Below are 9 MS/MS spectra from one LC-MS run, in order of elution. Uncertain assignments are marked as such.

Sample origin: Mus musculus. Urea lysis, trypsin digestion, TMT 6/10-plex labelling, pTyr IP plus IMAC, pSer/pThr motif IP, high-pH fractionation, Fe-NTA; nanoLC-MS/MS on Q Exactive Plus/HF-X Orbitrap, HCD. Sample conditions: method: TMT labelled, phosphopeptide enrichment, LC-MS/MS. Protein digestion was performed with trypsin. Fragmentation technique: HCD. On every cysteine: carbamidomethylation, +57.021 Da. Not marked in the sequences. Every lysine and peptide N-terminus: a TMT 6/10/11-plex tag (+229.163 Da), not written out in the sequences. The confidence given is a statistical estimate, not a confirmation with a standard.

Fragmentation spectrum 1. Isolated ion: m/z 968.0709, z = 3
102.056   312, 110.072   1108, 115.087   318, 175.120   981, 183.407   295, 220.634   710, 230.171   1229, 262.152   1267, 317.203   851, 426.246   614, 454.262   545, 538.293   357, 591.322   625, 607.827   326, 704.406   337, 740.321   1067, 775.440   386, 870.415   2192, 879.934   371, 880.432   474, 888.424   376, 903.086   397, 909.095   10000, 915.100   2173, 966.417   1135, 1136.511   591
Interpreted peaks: 175.120 [y1]; 262.152 [y2]; 740.321 [y6]; 966.417 [y8]; 317.203 [b1]; 454.262 [b2]; 591.322 [b3]; 704.406 [b4]; 775.440 [b5]; 102.056 [E immonium]; 110.072 [H immonium]; 230.171 [tag ion]
Candidate: SHHLAHY[Phospho]RAS[Phospho]EEEPEYGEESR
Estimated confidence: very likely
Lower-ranked matches: nothing close
Elemental formula: C114[13C]4H175N34[15N]O47P2
Monoisotopic mass: 2901.1959 Da
Observed mass: 2901.191 Da

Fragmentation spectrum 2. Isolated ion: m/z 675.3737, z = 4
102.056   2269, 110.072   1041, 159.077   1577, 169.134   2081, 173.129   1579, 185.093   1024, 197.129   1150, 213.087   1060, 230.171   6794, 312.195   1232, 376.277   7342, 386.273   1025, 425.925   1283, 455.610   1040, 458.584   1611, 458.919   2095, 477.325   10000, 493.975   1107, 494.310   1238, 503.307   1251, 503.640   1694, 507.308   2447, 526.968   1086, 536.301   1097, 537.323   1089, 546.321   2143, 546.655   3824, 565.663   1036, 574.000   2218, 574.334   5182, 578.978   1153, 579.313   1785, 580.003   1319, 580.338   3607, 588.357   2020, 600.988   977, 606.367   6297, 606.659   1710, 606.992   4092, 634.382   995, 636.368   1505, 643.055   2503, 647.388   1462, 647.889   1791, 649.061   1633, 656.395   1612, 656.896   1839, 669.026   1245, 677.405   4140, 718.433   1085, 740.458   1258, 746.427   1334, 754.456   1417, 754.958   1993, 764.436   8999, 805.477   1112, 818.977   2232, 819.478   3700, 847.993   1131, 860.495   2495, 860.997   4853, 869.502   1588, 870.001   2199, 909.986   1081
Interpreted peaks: 376.277 [y1]; 477.325 [y2]; 606.367 [y3]; 677.405 [y4]; 764.436 [y5]; 386.273 [b1]; 578.978 [b11+++]; 588.357 [y3-H2O]; 746.427 [y5-H2O]; 312.195 [b4-H2O++]; 656.395 [b8-H3PO4++]; 754.456 [b10-H3PO4++]; 818.977 [b11-H3PO4++]; 869.502 [b12-H3PO4++]; 102.056 [E immonium]; 230.171 [tag ion]; 579.313 [b11+++ iso1]; 656.896 [b8-H3PO4++ iso1]; 754.958 [b10-H3PO4++ iso1]; 819.478 [b11-H3PO4++ iso1]; 870.001 [b12-H3PO4++ iso1]
Candidate: RAPSKETT[Phospho]PVETVSAETK
Estimated confidence: toss-up
Lower-ranked matches: RAPS[Phospho]KETTPVETVSAETK, long shot; RAPSKET[Phospho]TPVETVSAETK, long shot
The doubt is over which residue is modified.
Observed mass: 2697.466 Da

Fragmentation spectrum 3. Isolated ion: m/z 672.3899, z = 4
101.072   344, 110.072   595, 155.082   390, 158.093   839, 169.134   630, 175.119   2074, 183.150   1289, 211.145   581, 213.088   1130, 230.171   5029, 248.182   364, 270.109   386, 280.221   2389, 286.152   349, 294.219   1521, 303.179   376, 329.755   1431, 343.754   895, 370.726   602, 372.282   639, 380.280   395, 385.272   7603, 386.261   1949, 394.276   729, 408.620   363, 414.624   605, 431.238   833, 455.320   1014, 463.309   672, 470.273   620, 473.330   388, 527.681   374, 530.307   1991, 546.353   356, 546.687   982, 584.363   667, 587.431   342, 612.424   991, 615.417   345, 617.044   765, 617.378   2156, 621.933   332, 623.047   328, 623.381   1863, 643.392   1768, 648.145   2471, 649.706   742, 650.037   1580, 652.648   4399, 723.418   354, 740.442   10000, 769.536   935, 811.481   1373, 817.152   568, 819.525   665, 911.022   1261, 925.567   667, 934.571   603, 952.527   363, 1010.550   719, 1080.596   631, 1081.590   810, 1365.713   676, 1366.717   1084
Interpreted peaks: 175.119 [y1]; 303.179 [y2]; 431.238 [y3]; 530.307 [y4]; 643.392 [y5]; 740.442 [y6]; 370.726 [y6++]; 952.527 [y8]; 1365.713 [y13]; 587.431 [b1]; 294.219 [b1++]; 343.754 [b2++]; 649.706 [b12+++]; 158.093 [y1-NH3]; 286.152 [y2-NH3]; 723.418 [y6-NH3]; 769.536 [b3-H3PO4]; 385.272 [b3-H3PO4++]; 612.424 [b5-H3PO4++]; 155.082 [GP internal]; 183.150 [PL-CO internal]; 211.145 [PL internal]; 213.088 [PD internal]; 270.109 [GPD internal]; 455.320 [PK internal]; 101.072 [Q immonium]; 230.171 [tag ion]; 650.037 [b12+++ iso1]; 1366.717 [y13 iso1]
Candidate: KVT[Phospho]PKPASTGPDPLVQQR
Estimated confidence: near certain
Lower-ranked matches: nothing close
Elemental formula: C108[13C]12H204N28[15N]3O35P
Monoisotopic mass: 2685.5187 Da
Observed mass: 2685.530 Da

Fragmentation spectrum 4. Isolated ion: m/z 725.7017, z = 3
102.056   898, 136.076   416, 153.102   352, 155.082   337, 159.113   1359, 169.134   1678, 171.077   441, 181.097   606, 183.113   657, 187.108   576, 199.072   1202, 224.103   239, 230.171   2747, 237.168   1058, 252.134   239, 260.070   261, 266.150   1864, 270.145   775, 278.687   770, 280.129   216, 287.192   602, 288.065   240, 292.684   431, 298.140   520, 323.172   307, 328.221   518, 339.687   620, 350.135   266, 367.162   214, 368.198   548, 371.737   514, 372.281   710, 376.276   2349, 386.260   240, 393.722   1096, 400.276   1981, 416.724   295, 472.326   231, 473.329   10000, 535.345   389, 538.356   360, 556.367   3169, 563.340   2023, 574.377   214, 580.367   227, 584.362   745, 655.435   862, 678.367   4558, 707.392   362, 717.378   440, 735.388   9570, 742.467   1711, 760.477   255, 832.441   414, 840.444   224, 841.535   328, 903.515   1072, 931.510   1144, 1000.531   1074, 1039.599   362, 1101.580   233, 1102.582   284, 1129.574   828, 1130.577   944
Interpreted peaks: 376.276 [y1]; 473.329 [y2]; 237.168 [y2++]; 556.367 [y3-H3PO4]; 278.687 [y3-H3PO4++]; 102.056 [E immonium]; 136.076 [Y immonium]; 230.171 [tag ion]
Candidate: DSRTDVYTEQPT[Phospho]PK
Estimated confidence: toss-up
Lower-ranked matches: DSRTDVY[Phospho]TEQPTPK, long shot
The doubt is over which residue is modified.
Observed mass: 2174.083 Da

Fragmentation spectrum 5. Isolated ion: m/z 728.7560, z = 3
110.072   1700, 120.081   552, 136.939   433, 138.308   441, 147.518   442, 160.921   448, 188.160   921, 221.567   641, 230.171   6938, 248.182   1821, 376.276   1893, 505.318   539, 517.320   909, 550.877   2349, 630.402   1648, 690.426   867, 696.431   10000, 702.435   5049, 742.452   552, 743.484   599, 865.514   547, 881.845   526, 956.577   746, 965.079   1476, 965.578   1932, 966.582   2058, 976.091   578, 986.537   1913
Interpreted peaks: 376.276 [y1]; 505.318 [y2]; 517.320 [b3]; 630.402 [b4]; 743.484 [b5]; 550.877 [b6++]; 986.537 [y7-H3PO4]; 230.171 [tag ion]
Candidate: SSILIKPSES[Phospho]VEK
Estimated confidence: toss-up
Lower-ranked matches: SSILIKPS[Phospho]ESVEK, toss-up
The doubt is over which residue is modified.
Observed mass: 2183.246 Da

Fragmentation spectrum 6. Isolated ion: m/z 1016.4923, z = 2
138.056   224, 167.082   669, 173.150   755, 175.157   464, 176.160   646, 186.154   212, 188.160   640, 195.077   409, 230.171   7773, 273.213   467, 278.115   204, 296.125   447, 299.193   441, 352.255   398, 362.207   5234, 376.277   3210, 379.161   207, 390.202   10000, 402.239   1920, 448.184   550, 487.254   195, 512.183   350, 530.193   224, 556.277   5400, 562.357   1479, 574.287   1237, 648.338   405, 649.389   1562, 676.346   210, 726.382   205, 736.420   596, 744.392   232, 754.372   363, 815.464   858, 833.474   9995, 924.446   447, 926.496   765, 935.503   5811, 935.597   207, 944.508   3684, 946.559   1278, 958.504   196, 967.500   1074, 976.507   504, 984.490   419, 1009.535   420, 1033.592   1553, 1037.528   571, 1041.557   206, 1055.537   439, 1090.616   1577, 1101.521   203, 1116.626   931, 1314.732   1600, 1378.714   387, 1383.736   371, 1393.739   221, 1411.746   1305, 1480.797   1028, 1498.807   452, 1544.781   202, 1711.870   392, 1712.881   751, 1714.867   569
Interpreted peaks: 376.277 [y1]; 562.357 [y2]; 649.389 [y3]; 736.420 [y4]; 833.474 [y5]; 946.559 [y6]; 1033.592 [y7]; 390.202 [b1]; 487.254 [b2]; 815.464 [y5-H2O]; 1116.626 [y8-CH4SO]; 1314.732 [y10-CH4SO]; 556.277 [b3-H3PO4]; 754.372 [b5-H3PO4]; 1101.521 [b8-H3PO4]; 362.207 [a1]; 967.500 [precursor-H3PO4++]; 984.490 [precursor-CH4SO++]; 230.171 [tag ion]
Candidate: CPS[Phospho]PTM[Oxidation]SLPSSWK
Estimated confidence: likely
Lower-ranked matches: CPSPT[Phospho]M[Oxidation]SLPSSWK, long shot
The doubt is over which residue is modified.
Observed mass: 2030.970 Da

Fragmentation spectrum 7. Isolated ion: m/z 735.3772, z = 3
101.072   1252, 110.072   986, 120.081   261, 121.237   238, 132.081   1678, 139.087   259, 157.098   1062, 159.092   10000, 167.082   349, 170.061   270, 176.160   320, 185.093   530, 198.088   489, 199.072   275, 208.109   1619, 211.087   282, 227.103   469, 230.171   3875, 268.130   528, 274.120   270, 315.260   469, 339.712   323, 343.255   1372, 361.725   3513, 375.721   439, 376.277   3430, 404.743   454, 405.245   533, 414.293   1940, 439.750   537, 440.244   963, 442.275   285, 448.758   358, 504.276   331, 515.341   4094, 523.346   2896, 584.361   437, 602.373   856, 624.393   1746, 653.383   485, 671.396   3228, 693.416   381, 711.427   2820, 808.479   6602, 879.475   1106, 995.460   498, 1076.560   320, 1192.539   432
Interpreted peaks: 376.277 [y1]; 523.346 [y2]; 624.393 [y3]; 711.427 [y4]; 808.479 [y5]; 404.743 [y5++]; 343.255 [b1]; 414.293 [b2]; 515.341 [b3]; 602.373 [b4]; 995.460 [b7]; 693.416 [y4-H2O]; 584.361 [b4-H2O]; 671.396 [b5-H3PO4]; 1192.539 [b9-H2O]; 315.260 [a1]; 157.098 [PS-CO internal]; 167.082 [PS-H2O internal]; 185.093 [PS internal]; 227.103 [PE internal]; 274.120 [SW internal]; 101.072 [Q immonium]; 120.081 [F immonium]; 159.092 [W immonium]; 230.171 [tag ion]
Candidate: LATSS[Phospho]PEQSWPSTFK
Estimated confidence: near certain
Lower-ranked matches: nothing close
Elemental formula: C91[13C]8H153N20[15N]2O32P
Monoisotopic mass: 2203.0968 Da
Observed mass: 2203.110 Da

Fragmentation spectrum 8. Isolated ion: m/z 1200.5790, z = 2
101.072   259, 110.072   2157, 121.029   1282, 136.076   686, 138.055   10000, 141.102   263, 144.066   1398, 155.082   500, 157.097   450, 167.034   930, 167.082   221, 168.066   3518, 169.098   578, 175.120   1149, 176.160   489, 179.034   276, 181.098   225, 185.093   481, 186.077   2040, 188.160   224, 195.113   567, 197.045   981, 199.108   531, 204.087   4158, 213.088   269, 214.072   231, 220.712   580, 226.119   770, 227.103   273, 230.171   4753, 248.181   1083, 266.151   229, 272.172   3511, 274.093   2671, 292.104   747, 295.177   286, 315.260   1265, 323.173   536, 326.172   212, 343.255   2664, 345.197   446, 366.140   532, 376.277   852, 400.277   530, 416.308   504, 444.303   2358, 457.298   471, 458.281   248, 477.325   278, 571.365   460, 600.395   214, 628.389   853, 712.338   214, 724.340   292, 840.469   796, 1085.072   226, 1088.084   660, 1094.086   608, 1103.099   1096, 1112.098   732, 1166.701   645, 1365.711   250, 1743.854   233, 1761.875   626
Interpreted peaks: 175.120 [y1]; 272.172 [y2]; 343.255 [b1]; 444.303 [b2]; 628.389 [b4]; 840.469 [b6]; 315.260 [a1]; 416.308 [a2]; 600.395 [a4]; 230.171 [tag ion]
Candidate: LTPSPDIIVLS[Phospho]DNEASS[Phospho]PR
Estimated confidence: likely
Lower-ranked matches: LTPSPDIIVLSDNEAS[Phospho]S[Phospho]PR, long shot
The doubt is over which residue is modified.
Observed mass: 2399.143 Da

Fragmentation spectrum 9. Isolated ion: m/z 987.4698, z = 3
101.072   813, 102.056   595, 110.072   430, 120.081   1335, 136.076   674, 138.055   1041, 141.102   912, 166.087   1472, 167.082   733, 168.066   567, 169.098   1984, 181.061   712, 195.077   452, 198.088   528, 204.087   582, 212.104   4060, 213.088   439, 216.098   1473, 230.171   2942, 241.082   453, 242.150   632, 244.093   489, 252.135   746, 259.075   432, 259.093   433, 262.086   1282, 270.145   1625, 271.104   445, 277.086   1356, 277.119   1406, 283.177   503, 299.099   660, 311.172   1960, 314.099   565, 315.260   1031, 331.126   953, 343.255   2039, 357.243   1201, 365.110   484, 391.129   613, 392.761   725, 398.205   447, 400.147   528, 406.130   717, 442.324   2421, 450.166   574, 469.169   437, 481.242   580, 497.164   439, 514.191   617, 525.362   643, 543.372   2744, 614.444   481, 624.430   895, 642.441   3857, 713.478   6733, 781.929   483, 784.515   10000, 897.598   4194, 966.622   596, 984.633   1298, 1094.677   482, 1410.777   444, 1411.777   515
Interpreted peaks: 166.087 [y1]; 343.255 [b1]; 442.324 [b2]; 543.372 [b3]; 642.441 [b4]; 713.478 [b5]; 784.515 [b6]; 897.598 [b7]; 984.633 [b8]; 277.119 [y2-H2O]; 525.362 [b3-H2O]; 624.430 [b4-H2O]; 966.622 [b8-H2O]; 1094.677 [b9-H2O]; 1410.777 [b12-H2O]; 1411.777 [b12-NH3]; 315.260 [a1]; 614.444 [a4]; 141.102 [PA-CO internal]; 169.098 [PA internal]; 198.088 [SQ-H2O internal]; 212.104 [NP internal]; 216.098 [SQ internal]; 241.082 [EE-H2O internal]; 242.150 [VAA internal]; 244.093 [QD internal]; 259.075 [M[Oxidation]E-H2O internal]; 259.093 [EE internal]; 262.086 [NM[Oxidation] internal]; 277.086 [M[Oxidation]E internal]; 311.172 [PNV internal]; 331.126 [SQD internal]; 391.129 [NM[Oxidation]E internal]; 398.205 [PNVS internal]; 406.130 [M[Oxidation]EE internal]; 450.166 [STNM[Oxidation] internal]; 101.072 [Q immonium]; 102.056 [E immonium]; 120.081 [F immonium]; 230.171 [tag ion]
Candidate: IVTVAAISQDSNPAT[Phospho]PNVSTNM[Oxidation]EEF
Estimated confidence: toss-up
Lower-ranked matches: IVTVAAISQDSNPATPNVS[Phospho]TNM[Oxidation]EEF, long shot; IVTVAAISQDSNPATPNVST[Phospho]NM[Oxidation]EEF, long shot; IVTVAAISQDS[Phospho]NPATPNVSTNM[Oxidation]EEF, long shot
The doubt is over which residue is modified.
Observed mass: 2959.388 Da